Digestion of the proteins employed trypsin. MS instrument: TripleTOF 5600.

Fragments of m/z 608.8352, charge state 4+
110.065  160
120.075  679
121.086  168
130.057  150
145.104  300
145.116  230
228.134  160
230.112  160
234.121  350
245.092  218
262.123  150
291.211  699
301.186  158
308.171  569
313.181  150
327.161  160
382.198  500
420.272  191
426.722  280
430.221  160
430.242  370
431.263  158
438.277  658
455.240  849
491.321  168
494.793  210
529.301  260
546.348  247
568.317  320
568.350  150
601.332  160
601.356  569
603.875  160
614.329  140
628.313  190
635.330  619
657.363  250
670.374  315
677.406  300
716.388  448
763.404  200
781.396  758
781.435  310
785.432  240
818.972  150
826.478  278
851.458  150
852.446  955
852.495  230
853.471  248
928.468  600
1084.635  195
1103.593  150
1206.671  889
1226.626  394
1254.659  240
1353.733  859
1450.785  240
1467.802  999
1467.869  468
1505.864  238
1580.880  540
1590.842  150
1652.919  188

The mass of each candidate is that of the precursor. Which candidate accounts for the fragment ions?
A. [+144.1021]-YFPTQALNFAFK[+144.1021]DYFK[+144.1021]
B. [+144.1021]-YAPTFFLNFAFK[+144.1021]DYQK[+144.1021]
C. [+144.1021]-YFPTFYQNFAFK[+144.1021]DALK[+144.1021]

[+144.1021]-YFPTQALNFAFK[+144.1021]DYFK[+144.1021], option A. Matched b and y ion counts: 15 for A, 3 for B and 3 for C.

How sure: confident
Peak annotations:
- 228.134: internal LN
- 230.112: internal TQ
- 291.211: y1
- 308.171: b1
- 420.272: y2-H2O
- 438.277: y2
- 455.240: b2
- 494.793: y5 2+
- 568.317: y6 2+
- 601.356: y3
- 635.330: b4-H2O
- 716.388: y4
- 763.404: b5-H2O
- 781.396: b5
- 852.446: b6
- 1206.671: y7
- 1226.626: b9
- 1353.733: y8
- 1450.785: y9-NH3
- 1467.802: y9
- 1580.880: y10